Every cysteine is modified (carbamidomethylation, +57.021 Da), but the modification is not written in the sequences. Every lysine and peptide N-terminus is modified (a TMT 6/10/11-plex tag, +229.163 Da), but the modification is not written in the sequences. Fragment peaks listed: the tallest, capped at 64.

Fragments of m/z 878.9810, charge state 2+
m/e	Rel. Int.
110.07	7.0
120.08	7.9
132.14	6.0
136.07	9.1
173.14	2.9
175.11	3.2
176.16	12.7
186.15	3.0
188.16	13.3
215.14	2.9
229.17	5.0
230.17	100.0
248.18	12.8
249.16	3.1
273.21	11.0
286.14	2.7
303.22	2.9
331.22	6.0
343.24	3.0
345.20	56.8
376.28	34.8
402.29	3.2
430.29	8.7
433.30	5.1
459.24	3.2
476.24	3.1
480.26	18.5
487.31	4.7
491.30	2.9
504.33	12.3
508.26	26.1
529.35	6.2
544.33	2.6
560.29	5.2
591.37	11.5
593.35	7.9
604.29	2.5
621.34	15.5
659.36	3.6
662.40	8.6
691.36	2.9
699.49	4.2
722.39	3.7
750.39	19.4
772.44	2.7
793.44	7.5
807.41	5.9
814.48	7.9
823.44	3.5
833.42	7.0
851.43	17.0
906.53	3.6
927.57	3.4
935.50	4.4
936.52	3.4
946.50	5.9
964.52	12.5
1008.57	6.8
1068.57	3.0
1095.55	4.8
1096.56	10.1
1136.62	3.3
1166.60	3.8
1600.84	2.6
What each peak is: 376.28 = y1; 504.33 = y2; 591.37 = y3; 662.40 = y4; 793.44 = y5; 906.53 = y6; 1136.62 = y8; 345.20 = b1; 508.26 = b2; 621.34 = b3; 750.39 = b4; 851.43 = b5; 964.52 = b6; 1095.55 = b7; 1166.60 = b8; 487.31 = y2-17; 833.42 = b5-18; 946.50 = b6-18; 480.26 = a2; 593.35 = a3; 722.39 = a4; 823.44 = a5; 936.52 = a6; 215.14 = int. TL; 230.17 = tag ion
Likeliest peptide: DYLETLMASQK (confidence 99%)
Mass error: -0.5 ppm | Share of listed intensity explained: 65% | Bond coverage: 10 of 10 | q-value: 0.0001 | Species: Homo sapiens

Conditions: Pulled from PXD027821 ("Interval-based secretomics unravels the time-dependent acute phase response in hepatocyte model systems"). Taxon: Homo sapiens. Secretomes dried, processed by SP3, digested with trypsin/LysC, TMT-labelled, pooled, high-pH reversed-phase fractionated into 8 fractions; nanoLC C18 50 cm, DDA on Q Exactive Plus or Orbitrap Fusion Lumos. Conditions of this sample: material: secretome (cell culture supernatant). Proteolytic enzyme: trypsin.